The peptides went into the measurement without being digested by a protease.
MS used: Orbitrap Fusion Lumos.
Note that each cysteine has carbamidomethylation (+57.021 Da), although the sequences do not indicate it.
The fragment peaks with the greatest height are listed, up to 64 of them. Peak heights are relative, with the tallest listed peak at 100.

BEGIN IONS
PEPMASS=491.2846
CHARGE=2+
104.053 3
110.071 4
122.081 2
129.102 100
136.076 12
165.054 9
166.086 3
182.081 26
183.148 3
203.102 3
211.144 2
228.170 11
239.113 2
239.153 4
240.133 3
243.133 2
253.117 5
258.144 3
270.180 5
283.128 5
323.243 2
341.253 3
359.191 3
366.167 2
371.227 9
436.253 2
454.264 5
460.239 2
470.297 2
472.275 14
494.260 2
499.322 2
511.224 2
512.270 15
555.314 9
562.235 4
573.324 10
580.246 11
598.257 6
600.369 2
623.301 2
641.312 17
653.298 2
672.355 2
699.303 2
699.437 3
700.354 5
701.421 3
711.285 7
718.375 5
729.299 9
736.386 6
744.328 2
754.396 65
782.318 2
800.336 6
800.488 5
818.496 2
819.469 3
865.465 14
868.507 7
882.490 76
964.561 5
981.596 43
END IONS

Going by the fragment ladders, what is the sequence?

Precursor (2+) at m/z 491.2846: neutral mass 980.555 Da.

y-ion ladder, read starting at the C-terminus, from H2O plus a proton (19.018):
y1 182.081: +163.063 = Y
y2 283.128: +101.047 = T
y4 512.270: +229.142 = possibly K + T
y5 641.312: +129.042 = E
y6 754.396: +113.084 = L/I
y7 882.490: +128.094 = K
From the last y ion to the whole peptide (MH+): 99.07 = V

b ions, from the N-terminus, starting at a proton (1.007):
b2 228.170: +227.163 = possibly K + V
b3 341.253: +113.083 = L/I
b4 470.297: +129.044 = E
b6 699.437: +229.140 = possibly K + T
b7 800.488: +101.051 = T
Beyond the last b ion, up to the whole peptide (MH+, less water): 163.06 = Y

These singly charged ions give only part of the sequence: VKLE[gap 229.140]TY. Any L could be I.

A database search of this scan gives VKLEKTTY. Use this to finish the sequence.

229.140 Da is KT, whose residues add up to 229.143.
Calculated mass 980.554 Da; observed 980.555 Da.

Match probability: 0.99
Assignments: 136.08 [imm. Y] | 182.08 [y1] | 203.10 [int(TT)] | 211.14 [b2-NH3] | 228.17 [b2] | 240.13 [int(EK-H2O)] | 243.13 [int(LE)] | 258.14 [int(EK)] | 283.13 [y2] | 323.24 [b3-H2O] | 341.25 [b3] | 359.19 [int(EKT)] | 366.17 [y3-H2O] | 371.23 [int(KLE)] | 460.24 [int(EKTT)] | 470.30 [b4] | 472.28 [int(LEKT)] | 494.26 [y4-H2O] | 499.32 [int(KLEK)] | 512.27 [y4] | 623.30 [y5-H2O] | 641.31 [y5] | 699.44 [b6] | 736.39 [y6-H2O] | 754.40 [y6] | 800.49 [b7] | 865.47 [y7-NH3] | 882.49 [y7]